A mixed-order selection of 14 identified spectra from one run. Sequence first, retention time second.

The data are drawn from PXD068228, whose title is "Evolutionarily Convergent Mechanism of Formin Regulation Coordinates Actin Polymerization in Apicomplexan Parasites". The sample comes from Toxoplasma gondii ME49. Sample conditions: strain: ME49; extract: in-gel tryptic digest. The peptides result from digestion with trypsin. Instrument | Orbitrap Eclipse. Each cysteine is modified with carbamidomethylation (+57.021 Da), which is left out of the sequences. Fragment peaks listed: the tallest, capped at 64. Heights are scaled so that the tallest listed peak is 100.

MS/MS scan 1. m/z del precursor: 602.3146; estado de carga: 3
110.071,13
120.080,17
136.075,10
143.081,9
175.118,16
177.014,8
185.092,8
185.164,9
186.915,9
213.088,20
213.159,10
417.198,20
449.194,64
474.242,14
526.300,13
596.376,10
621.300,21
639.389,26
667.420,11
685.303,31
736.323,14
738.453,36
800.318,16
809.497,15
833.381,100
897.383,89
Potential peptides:
  AAAAQLLVAVPDYEAM(ox)R - very strong
Peak labels:
- 136.075: imm. Y
- 143.081: b2
- 175.118: y1
- 185.092: internal PD-CO
- 185.164: internal LV-CO
- 213.088: internal PD
- 213.159: internal LV
- 417.198: y7-CH4SO++
- 449.194: y7++
- 526.300: b6
- 621.300: y5-CH4SO
- 639.389: b7
- 685.303: y5
- 736.323: y6-CH4SO
- 738.453: b8
- 800.318: y6
- 809.497: b9
- 833.381: y7-CH4SO
- 897.383: y7
Eluted at 80.8 min

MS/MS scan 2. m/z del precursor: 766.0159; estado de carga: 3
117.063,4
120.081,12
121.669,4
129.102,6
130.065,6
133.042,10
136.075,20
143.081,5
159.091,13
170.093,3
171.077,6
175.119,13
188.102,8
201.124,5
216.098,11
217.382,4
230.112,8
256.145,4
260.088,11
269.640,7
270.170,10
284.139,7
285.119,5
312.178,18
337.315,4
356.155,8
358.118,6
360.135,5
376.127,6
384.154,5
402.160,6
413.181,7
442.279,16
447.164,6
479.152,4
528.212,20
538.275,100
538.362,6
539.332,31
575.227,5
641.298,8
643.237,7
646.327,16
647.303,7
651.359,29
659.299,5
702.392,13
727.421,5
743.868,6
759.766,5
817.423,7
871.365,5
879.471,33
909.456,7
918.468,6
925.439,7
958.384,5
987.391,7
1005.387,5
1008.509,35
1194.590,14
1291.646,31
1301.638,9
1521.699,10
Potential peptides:
  NTCAQSIDDPWEDIIPEHR - very strong
Peak labels:
- 133.042: imm. C(cam)
- 159.091: imm. W
- 175.119: y1
- 188.102: a2
- 201.124: internal SI
- 216.098: b2
- 256.145: internal PW-CO
- 269.640: y4++
- 284.139: internal PW
- 312.178: y2
- 358.118: b3-H2O
- 360.135: internal CAQ
- 376.127: b3
- 413.181: internal PWE
- 447.164: b4
- 528.212: internal DPWE
- 538.275: y4
- 575.227: b5
- 641.298: internal PWEDI
- 646.327: y10++
- 651.359: y5
- 879.471: y7
- 925.439: y15++
- 987.391: b9-H2O
- 1005.387: b9
- 1008.509: y8
- 1194.590: y9
- 1291.646: y10
- 1521.699: y12
Eluted at 82.3 min

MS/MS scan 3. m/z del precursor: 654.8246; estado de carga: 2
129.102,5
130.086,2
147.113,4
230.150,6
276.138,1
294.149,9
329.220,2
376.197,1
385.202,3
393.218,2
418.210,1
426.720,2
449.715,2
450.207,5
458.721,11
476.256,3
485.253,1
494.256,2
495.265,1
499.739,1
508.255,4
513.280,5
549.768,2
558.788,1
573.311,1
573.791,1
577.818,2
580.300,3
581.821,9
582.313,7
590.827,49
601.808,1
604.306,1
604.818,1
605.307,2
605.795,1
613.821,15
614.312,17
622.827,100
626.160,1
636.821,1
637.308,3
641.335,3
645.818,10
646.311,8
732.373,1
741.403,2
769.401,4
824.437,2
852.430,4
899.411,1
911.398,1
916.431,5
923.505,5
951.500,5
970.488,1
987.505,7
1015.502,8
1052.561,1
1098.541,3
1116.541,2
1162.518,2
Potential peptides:
  QLRDQQM(ox)VM(ox)K - very strong
Peak labels:
- 129.102: y1-H2O
- 130.086: y1-NH3
- 147.113: y1
- 230.150: y2-CH4SO
- 276.138: y2-H2O
- 294.149: y2
- 329.220: y3-CH4SO
- 385.202: b6++
- 393.218: y3
- 449.715: b7-H2O++
- 450.207: b7-NH3++
- 458.721: b7++
- 476.256: y4-CH4SO
- 495.265: b4-H2O
- 499.739: b8-NH3++
- 508.255: b8++
- 513.280: b4
- 622.827: parent-CH4SO++
- 641.335: b5
- 645.818: parent-H2O++
- 646.311: parent-NH3++
- 732.373: y6-CH4SO
- 741.403: a6
- 769.401: b6
- 852.430: b7-CH4SO
- 899.411: b7-NH3
- 911.398: y7
- 916.431: b7
- 951.500: b8-CH4SO
- 987.505: a8
- 1015.502: b8
- 1098.541: b9-CH4SO
Eluted at 11.7 min

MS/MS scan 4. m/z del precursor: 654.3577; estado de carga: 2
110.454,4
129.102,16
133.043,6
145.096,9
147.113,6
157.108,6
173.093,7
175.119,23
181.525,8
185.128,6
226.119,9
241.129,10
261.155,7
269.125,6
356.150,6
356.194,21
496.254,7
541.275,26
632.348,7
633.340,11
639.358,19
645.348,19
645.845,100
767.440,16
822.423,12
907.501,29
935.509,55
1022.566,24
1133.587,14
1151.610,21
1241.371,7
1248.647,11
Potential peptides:
  RESPAPPSLPTR - very strong
Peak labels:
- 157.108: y1-H2O
- 175.119: y1
- 269.125: b2-NH3
- 356.150: b3-NH3
- 356.194: y3-NH3
- 541.275: b5
- 645.348: parent-H2O++
- 645.845: parent-NH3++
- 767.440: y7
- 822.423: b8
- 907.501: a9
- 935.509: b9
- 1022.566: y10
- 1133.587: b11
- 1151.610: y11
Eluted at 28.6 min

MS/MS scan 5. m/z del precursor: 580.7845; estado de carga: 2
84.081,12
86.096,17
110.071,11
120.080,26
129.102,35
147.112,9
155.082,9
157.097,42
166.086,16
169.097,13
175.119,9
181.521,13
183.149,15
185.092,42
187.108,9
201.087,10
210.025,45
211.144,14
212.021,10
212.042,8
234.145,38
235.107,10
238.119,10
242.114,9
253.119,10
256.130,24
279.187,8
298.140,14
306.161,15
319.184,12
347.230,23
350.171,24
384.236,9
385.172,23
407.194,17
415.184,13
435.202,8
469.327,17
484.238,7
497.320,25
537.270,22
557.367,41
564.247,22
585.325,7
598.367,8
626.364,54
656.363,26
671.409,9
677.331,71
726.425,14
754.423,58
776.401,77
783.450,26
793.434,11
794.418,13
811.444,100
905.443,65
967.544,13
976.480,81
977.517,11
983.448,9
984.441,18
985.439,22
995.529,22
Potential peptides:
  SPAEVIEEMR - very strong
Peak labels:
- 86.096: imm. L/I
- 157.097: a2
- 175.119: y1
- 185.092: b2
- 238.119: b3-H2O
- 256.130: b3
- 298.140: internal PAE
- 306.161: y2
- 385.172: b4
- 435.202: y3
- 484.238: b5
- 537.270: y9++
- 564.247: y4
- 677.331: y5
- 776.401: y6
- 905.443: y7
- 976.480: y8
Eluted at 56.4 min

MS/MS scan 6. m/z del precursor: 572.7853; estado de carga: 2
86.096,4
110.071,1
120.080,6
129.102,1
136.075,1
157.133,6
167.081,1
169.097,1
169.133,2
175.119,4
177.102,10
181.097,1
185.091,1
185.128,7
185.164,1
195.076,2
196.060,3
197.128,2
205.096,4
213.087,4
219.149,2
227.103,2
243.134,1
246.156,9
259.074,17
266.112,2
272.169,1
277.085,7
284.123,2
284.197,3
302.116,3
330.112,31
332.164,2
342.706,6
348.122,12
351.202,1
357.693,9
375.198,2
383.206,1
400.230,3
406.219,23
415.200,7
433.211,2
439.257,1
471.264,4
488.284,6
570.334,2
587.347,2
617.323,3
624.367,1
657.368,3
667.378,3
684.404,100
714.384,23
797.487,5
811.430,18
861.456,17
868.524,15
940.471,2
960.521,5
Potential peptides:
  GFEPPELEAR - very strong
Peak labels:
- 86.096: imm. L/I
- 120.080: imm. F
- 175.119: y1
- 177.102: a2
- 205.096: b2
- 246.156: y2
- 357.693: y6++
- 375.198: y3
- 406.219: y7++
- 488.284: y4
- 617.323: y5
- 714.384: y6
- 811.430: y7
- 940.471: y8
Probable second peptide in the scan: ALVFGSVAPQR (2+), giving b2 185.128, b3 284.197, y3 400.230, y4 471.264, y5 570.334, y6 657.368, y8 861.456, y9 960.521
Eluted at 56.5 min

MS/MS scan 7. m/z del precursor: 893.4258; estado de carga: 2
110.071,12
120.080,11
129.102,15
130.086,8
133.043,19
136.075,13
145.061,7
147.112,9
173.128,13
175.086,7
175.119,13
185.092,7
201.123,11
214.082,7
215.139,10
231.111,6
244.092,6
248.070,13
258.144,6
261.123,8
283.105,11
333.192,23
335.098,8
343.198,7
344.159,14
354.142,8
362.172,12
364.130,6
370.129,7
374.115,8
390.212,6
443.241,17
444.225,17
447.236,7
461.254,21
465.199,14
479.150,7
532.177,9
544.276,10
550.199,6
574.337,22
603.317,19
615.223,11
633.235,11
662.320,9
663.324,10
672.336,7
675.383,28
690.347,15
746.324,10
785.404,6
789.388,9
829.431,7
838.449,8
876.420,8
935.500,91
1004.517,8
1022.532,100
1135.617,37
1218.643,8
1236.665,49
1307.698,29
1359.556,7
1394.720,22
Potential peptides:
  SGSCSATLSPYTLQWK - very strong
Peak labels:
- 129.102: y1-H2O
- 130.086: y1-NH3
- 133.043: imm. C(cam)
- 136.075: imm. Y
- 145.061: b2
- 147.112: y1
- 173.128: internal LS-CO
- 185.092: internal SP
- 201.123: internal LS
- 214.082: b3-H2O
- 215.139: internal TL
- 248.070: internal SC
- 261.123: internal PY
- 333.192: y2
- 343.198: internal TLQ
- 344.159: internal PYT-H2O
- 362.172: internal PYT
- 374.115: b4-H2O
- 443.241: y3-H2O
- 444.225: y3-NH3
- 461.254: y3
- 479.150: b5
- 532.177: b6-H2O
- 550.199: b6
- 574.337: y4
- 603.317: internal PYTLQ
- 633.235: b7-H2O
- 675.383: y5
- 746.324: b8-H2O
- 789.388: internal PYTLQW
- 838.449: y6
- 935.500: y7
- 1004.517: y8-H2O
- 1022.532: y8
- 1135.617: y9
- 1218.643: y10-H2O
- 1236.665: y10
- 1307.698: y11
- 1394.720: y12
Eluted at 75.7 min

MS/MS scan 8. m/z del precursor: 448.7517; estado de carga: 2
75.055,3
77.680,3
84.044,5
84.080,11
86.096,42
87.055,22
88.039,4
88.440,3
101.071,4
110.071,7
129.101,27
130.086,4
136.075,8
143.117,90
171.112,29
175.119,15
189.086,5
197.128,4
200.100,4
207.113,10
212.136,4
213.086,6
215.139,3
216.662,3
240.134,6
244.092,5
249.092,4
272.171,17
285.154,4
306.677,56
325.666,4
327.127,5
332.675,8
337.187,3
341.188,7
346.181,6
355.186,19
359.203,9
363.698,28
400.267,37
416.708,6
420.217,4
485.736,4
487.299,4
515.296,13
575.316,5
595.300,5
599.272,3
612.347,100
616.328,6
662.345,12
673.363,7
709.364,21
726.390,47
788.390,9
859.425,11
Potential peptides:
  GINPDKPR - very strong
Peak labels:
- 84.080: imm. K-NH3
- 86.096: imm. L/I
- 87.055: imm. N
- 88.039: imm. D
- 143.117: a2
- 171.112: b2
- 175.119: y1
- 213.086: internal PD
- 272.171: y2
- 285.154: b3
- 306.677: y5++
- 355.186: y6-NH3++
- 363.698: y6++
- 400.267: y3
- 515.296: y4
- 612.347: y5
- 709.364: y6-NH3
- 726.390: y6
Probable second peptide in the scan: IGDAQADGEKPSR (3+), giving y3 359.203, y4 487.299, y6 673.363, y7 788.390, y8 859.425
Eluted at 11.8 min

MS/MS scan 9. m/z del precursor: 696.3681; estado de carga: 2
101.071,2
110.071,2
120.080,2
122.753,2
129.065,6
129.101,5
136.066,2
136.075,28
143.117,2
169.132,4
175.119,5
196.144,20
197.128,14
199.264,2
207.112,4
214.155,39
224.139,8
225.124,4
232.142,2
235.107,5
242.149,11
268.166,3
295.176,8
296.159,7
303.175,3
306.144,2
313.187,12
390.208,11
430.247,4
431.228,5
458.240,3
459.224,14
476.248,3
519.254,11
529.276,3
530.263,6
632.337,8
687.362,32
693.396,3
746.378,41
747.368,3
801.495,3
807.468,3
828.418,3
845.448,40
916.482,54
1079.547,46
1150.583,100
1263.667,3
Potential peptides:
  QIAYAVNLESAGR - very strong
Peak labels:
- 101.071: a1
- 129.065: internal AG
- 136.075: imm. Y
- 175.119: y1
- 207.112: internal AY-CO
- 214.155: a2
- 224.139: b2-H2O
- 225.124: b2-NH3
- 232.142: y2
- 235.107: internal AY
- 242.149: b2
- 295.176: b3-H2O
- 296.159: b3-NH3
- 303.175: y3
- 306.144: internal AYA
- 313.187: b3
- 390.208: y4
- 458.240: b4-H2O
- 459.224: b4-NH3
- 476.248: b4
- 519.254: y5
- 529.276: b5-H2O
- 530.263: b5-NH3
- 632.337: y6
- 687.362: parent-H2O++
- 746.378: y7
- 828.418: y8-NH3
- 845.448: y8
- 916.482: y9
- 1079.547: y10
- 1150.583: y11
- 1263.667: y12
Eluted at 58.5 min

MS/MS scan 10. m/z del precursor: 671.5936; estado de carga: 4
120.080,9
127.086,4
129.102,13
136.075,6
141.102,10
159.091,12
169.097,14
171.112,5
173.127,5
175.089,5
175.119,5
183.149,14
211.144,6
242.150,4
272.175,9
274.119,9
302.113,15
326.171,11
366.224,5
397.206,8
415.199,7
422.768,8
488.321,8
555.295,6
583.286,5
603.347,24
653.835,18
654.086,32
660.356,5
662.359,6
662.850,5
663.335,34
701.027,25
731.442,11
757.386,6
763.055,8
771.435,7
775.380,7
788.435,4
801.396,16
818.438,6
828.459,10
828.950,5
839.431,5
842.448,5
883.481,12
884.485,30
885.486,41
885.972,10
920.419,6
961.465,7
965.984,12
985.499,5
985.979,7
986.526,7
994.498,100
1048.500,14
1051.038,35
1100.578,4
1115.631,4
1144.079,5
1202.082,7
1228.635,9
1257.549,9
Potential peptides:
  APIDWIGCDNPRVESEIKDLISR - very strong
Peak labels:
- 141.102: a2
- 159.091: imm. W
- 169.097: b2
- 171.112: internal IG
- 175.119: y1
- 183.149: internal PI-CO
- 211.144: internal PI
- 274.119: internal DW-CO
- 302.113: internal DW
- 326.171: internal PID
- 366.224: y6++
- 397.206: b4
- 415.199: internal IDW
- 422.768: y7++
- 488.321: y4
- 555.295: a5
- 583.286: b5
- 603.347: y5
- 653.835: y22++++
- 654.086: y22++++ M+1
- 663.335: y17+++
- 701.027: y18+++
- 731.442: y6
- 763.055: y19+++
- 771.435: y13++
- 801.396: y20+++
- 828.459: y14++
- 885.972: y15++
- 920.419: b16++
- 965.984: y16++
- 985.499: y17-H2O++
- 985.979: y17-NH3++
- 994.498: y17++
- 1051.038: y18++
- 1144.079: y19++
Eluted at 96.3 min

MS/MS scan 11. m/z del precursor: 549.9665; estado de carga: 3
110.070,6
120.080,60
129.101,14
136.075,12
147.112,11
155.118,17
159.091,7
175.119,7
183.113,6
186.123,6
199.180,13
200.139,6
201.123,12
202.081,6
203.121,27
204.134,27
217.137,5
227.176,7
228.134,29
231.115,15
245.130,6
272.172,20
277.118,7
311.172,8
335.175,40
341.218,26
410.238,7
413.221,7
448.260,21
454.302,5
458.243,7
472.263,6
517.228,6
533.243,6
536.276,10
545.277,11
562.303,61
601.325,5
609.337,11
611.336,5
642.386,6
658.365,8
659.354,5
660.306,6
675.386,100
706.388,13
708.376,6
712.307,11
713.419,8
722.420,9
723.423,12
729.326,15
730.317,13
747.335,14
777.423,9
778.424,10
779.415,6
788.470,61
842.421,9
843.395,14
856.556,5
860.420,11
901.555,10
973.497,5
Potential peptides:
  VMLNSDSLLLNLMGK - very strong
Peak labels:
- 129.101: y1-H2O
- 147.112: y1
- 183.113: internal SL-H2O
- 186.123: y2-H2O
- 199.180: internal LL-CO
- 200.139: internal LN-CO
- 201.123: internal SL
- 202.081: internal NS
- 203.121: a2
- 204.134: y2
- 217.137: internal ML-CO
- 227.176: internal LL
- 228.134: internal LN
- 231.115: b2
- 245.130: internal ML
- 335.175: y3
- 341.218: internal LLN
- 448.260: y4
- 454.302: internal LLLN
- 458.243: b4
- 545.277: b5
- 562.303: y5
- 658.365: y6-NH3
- 660.306: b6
- 675.386: y6
- 729.326: b7-H2O
- 747.335: b7
- 788.470: y7
- 843.395: b8-NH3
- 860.420: b8
- 901.555: y8
- 973.497: b9
Eluted at 106.6 min

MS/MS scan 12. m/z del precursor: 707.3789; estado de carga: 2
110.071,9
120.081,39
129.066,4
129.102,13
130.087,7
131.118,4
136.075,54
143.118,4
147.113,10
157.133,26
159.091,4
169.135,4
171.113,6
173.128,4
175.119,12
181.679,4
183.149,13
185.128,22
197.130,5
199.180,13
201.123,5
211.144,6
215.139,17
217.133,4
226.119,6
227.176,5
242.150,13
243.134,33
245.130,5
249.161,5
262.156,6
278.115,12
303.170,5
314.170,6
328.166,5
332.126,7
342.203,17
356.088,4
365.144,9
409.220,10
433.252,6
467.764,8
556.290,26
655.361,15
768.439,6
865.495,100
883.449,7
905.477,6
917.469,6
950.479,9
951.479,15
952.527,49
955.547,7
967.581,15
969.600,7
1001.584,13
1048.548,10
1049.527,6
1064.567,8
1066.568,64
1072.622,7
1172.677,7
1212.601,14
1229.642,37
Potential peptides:
  ALYNSPLVFFSR - very strong
Peak labels:
- 120.081: imm. F
- 136.075: imm. Y
- 157.133: a2
- 175.119: y1
- 183.149: internal PL-CO
- 185.128: b2
- 211.144: internal PL
- 262.156: y2
- 278.115: internal YN
- 365.144: internal YNS
- 409.220: y3
- 433.252: y7++
- 467.764: y8-H2O++
- 556.290: y4
- 655.361: y5
- 768.439: y6
- 865.495: y7
- 952.527: y8
- 1048.548: y9-H2O
- 1066.568: y9
- 1212.601: y10-NH3
- 1229.642: y10
Eluted at 95.1 min

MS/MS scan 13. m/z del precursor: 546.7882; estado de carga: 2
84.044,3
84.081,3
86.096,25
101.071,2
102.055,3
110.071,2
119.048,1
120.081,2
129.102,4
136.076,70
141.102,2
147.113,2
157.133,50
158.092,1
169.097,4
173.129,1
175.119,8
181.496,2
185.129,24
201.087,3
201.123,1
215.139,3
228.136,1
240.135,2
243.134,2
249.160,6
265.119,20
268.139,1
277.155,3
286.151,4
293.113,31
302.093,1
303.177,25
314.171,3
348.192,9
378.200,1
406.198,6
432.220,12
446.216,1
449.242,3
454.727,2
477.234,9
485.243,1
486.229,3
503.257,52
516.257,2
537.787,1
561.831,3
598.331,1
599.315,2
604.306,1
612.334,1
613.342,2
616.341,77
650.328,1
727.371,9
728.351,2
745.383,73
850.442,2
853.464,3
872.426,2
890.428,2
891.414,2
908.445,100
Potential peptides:
  ALYEIAEQR - very strong
Peak labels:
- 84.044: imm. E-H2O
- 86.096: imm. L/I
- 101.071: imm. Q
- 102.055: imm. E
- 136.076: imm. Y
- 157.133: a2
- 158.092: y1-NH3
- 175.119: y1
- 185.129: b2
- 201.087: internal AE
- 215.139: internal EI-CO
- 243.134: internal EI
- 249.160: internal LY-CO
- 265.119: internal YE-CO
- 277.155: internal LY
- 286.151: y2-NH3
- 293.113: internal YE
- 303.177: y2
- 314.171: internal EIA
- 348.192: b3
- 406.198: internal LYE
- 432.220: y3
- 446.216: y7-NH3++
- 449.242: a4
- 454.727: y7++
- 477.234: b4
- 485.243: y4-H2O
- 486.229: y4-NH3
- 503.257: y4
- 537.787: parent-H2O++
- 598.331: y5-H2O
- 599.315: y5-NH3
- 616.341: y5
- 727.371: y6-H2O
- 728.351: y6-NH3
- 745.383: y6
- 890.428: y7-H2O
- 891.414: y7-NH3
- 908.445: y7
Eluted at 43.5 min

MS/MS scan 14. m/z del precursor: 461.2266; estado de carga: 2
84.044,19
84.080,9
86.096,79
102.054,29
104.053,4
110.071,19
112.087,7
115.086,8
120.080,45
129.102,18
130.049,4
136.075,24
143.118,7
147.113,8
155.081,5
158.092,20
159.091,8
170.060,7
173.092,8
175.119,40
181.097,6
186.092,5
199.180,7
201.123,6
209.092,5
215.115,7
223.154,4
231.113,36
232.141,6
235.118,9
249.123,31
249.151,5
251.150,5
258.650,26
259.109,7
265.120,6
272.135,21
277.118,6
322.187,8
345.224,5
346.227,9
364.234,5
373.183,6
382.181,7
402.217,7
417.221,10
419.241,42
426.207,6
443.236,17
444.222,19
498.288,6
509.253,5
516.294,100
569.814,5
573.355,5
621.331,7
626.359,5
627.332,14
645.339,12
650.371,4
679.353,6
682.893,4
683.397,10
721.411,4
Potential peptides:
  EFEPPFR - very strong
Peak labels:
- 84.044: imm. E-H2O
- 102.054: a1
- 112.087: imm. R-NH3
- 120.080: imm. F
- 158.092: y1-NH3
- 175.119: y1
- 249.123: a2
- 258.650: y4++
- 259.109: b2-H2O
- 277.118: b2
- 322.187: y2
- 402.217: y3-NH3
- 419.241: y3
- 516.294: y4
- 627.332: y5-H2O
- 645.339: y5
Eluted at 54.3 min